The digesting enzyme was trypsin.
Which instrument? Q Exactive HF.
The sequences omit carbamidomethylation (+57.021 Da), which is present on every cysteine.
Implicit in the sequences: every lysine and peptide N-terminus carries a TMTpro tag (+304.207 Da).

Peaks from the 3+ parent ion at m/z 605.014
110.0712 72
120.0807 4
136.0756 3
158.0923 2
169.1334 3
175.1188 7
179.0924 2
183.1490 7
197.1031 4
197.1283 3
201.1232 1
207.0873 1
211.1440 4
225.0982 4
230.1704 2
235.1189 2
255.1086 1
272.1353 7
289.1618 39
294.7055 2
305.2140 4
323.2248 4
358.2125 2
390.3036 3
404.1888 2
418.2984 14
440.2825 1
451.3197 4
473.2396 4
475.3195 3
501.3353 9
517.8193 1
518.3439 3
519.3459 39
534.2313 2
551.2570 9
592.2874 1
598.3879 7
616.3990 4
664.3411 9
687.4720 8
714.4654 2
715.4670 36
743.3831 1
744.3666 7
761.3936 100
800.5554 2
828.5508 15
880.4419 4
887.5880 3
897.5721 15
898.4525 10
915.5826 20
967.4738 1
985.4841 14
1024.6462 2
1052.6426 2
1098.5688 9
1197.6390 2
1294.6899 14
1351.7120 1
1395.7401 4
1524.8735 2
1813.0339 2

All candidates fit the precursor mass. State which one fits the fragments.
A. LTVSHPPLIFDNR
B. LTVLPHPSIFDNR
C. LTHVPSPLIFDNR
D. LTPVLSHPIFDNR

Pick D, LTPVLSHPIFDNR. The matched b and y ions number 10 for A, 12 for B, 10 for C and 20 for D.

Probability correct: 99%
Matched peaks: y1 +R 175.1188, y2 +N 289.1618, y3 +D 404.1888, y4 +F 551.2570, y5 +I 664.3411, y6 +P 761.3936, y7 +H 898.4525, y8 +S 985.4841, y9 +L 1098.5688, y10 +V 1197.6390, y11 +P 1294.6899, y12 +T 1395.7401, b1 +L 418.2984, b2 +T 519.3459, b3 +P 616.3990, b4 +V 715.4670, b5 +L 828.5508, b6 +S 915.5826, b7 +H 1052.6426, b11 1524.8735, y1-NH3 158.0923, y2-NH3 272.1353, y4-NH3 534.2313, y6-H2O 743.3831, y6-NH3 744.3666, y7-H2O 880.4419, y8-H2O 967.4738, b2-H2O 501.3353, b3-H2O 598.3879, b6-H2O 897.5721, b7-H2O++ 517.8193, a1 390.3036, a4 687.4720, a5 800.5554, a6 887.5880, a7 1024.6462, prec 1813.0339, int PV-CO 169.1334, int PI-CO 183.1490, int SH-CO 197.1031, int PV 197.1283, int LS 201.1232, int SH-H2O 207.0873, int PI 211.1440, int SH 225.0982, int HP 235.1189, int PIF 358.2125, int PIFD 473.2396, immonium H 110.0712, immonium F 120.0807, tag ion 305.2140